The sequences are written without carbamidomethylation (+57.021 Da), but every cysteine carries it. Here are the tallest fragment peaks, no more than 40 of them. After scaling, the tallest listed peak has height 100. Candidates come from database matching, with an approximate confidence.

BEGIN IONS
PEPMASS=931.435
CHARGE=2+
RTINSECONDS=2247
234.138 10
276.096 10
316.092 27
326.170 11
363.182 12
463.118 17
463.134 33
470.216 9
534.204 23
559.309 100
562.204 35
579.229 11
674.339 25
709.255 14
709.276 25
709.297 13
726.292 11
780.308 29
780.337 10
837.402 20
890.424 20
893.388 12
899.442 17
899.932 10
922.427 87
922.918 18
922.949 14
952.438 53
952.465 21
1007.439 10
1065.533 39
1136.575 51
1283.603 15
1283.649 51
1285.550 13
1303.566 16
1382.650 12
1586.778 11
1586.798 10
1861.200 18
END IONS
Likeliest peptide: QM(+15.99)GM(+15.99)VFALDYDPVESK
How sure: 99%
Modifications: oxidation on M2 and oxidation on M4; Formula: C81H124N18O28S2; Bond coverage: 8 of 15; Protein match: Pro-epidermal growth factor (Egf, P01132); Location: 516-531; Neutral mass: 1860.855 Da
Ion assignments: 276.096 [b2], 316.092 [b3-NH3], 326.170 [int(PVE)], 363.182 [y3], 463.134 [b4-NH3], 559.309 [y5], 562.204 [b5-NH3], 579.229 [b5], 674.339 [y6], 709.276 [b6-NH3], 726.292 [b6], 780.308 [b7-NH3], 837.402 [y7], 893.388 [b8-NH3], 922.427 [parent-H2O++], 922.918 [parent-NH3++], 952.438 [y8], 1007.439 [b9-H2O], 1283.603 [y11]

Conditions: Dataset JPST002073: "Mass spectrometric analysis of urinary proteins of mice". The biological source of the sample is Mus musculus. Mouse urinary proteins analysed by semiquantitative LC-MS/MS on a TripleTOF 5600. Experimental condition: material: urine. The digestion used trypsin. The measurements were made on TripleTOF 5600.